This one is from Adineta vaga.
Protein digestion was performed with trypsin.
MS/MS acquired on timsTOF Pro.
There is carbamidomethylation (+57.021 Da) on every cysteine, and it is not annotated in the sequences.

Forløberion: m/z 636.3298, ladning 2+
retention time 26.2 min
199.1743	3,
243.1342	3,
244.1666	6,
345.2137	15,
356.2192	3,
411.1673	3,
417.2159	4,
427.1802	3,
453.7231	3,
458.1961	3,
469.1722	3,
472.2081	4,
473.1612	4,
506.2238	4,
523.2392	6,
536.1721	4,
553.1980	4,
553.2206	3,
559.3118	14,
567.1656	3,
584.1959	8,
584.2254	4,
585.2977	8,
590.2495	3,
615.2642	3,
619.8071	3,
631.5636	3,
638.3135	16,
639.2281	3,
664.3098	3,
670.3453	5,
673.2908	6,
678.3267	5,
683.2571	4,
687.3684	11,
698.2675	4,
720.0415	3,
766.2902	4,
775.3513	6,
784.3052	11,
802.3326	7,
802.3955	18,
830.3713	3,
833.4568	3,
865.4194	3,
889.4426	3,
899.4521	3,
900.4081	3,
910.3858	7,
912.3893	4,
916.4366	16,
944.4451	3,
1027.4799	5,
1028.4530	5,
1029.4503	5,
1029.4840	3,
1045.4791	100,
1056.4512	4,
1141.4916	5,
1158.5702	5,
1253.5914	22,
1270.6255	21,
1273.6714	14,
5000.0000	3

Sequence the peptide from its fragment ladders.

The neutral mass is 1270.645 Da for the 2+ precursor at m/z 636.3298.

y fragments, read from the C-terminus, starting with one water and one proton (19.018):
y2 244.1666: +225.1488 = a gap that may be K + P (this step gives no order)
y3 345.2137: +101.0471 = T
y5 559.3118: +214.0981 = a gap that may be D + V (this step gives no order)
y6 687.3684: +128.0566 = Q
y7 802.3955: +115.0271 = D
y8 916.4366: +114.0411 = N
y9 1045.4791: +129.0425 = E
y10 1158.5702: +113.0911 = L/I
Remaining mass between the last y ion and MH+: 113.08 = L/I

b series, N-terminal residue first, counted from a proton (1.007):
b? 356.2192: +355.2119 = residues not identified by this step
b? 585.2977: +229.0785 = a gap that may be D + N (this step gives no order)

These steps get as far as LLENDQ[214.0981]T[225.1488], leaving the gaps open. L = Leu or Ile.

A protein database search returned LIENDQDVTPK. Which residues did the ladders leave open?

DV accounts for the 214.0981 gap (calc. 214.095).
PK accounts for the 225.1488 gap (calc. 225.148).
The whole peptide comes to 1270.640 Da, against 1270.645 measured.

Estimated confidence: 99%
Explained peaks: 244.17 is y2 +PK | 345.21 is y3 +T | 559.31 is y5 +DV | 687.37 is y6 +Q | 802.40 is y7 +D | 916.44 is y8 +N | 1045.48 is y9 +E | 523.24 is y9++ | 1158.57 is y10 +I | 356.22 is b3 +LIE | 585.30 is b5 +ND | 670.35 is y6-NH3 | 1027.48 is y9-H2O | 1028.45 is y9-NH3 | 243.13 is internal IE | 472.21 is internal IEND | 473.16 is internal NDQD | 1029.45 is y9-NH3 isotope